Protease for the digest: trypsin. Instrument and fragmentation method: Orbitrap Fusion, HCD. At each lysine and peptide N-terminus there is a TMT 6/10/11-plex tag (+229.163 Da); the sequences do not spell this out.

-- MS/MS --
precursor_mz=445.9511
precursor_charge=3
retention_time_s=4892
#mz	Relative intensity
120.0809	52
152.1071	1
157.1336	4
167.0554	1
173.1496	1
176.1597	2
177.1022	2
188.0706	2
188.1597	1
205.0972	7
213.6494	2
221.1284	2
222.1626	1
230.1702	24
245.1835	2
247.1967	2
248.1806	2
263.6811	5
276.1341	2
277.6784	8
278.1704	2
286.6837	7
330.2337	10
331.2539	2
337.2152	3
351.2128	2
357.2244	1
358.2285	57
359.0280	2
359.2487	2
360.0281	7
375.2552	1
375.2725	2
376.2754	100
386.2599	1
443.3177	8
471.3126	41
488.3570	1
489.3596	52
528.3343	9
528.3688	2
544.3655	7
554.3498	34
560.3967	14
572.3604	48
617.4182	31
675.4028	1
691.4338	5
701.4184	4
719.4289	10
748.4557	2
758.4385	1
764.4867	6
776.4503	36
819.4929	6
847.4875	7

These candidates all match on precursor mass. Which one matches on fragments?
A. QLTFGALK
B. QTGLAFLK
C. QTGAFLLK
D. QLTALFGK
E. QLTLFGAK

Candidate A.

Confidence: high
Assigned peaks:
376.28 y1
358.23 b1
120.08 imm(F)
489.36 y2
572.36 b3
471.31 b2
776.45 b5
554.35 b3-H2O
617.42 y4
230.17 cleaved tag
560.40 y3
330.23 a1
719.43 b4
443.32 a2
847.49 b6
205.10 internal-FG
544.37 a3
764.49 y5
819.49 a6
691.43 a4
701.42 b4-H2O
245.18 y2++
359.25 y1-NH3
177.10 internal-FG-CO
748.46 a5
276.13 internal-FGA
758.44 b5-H2O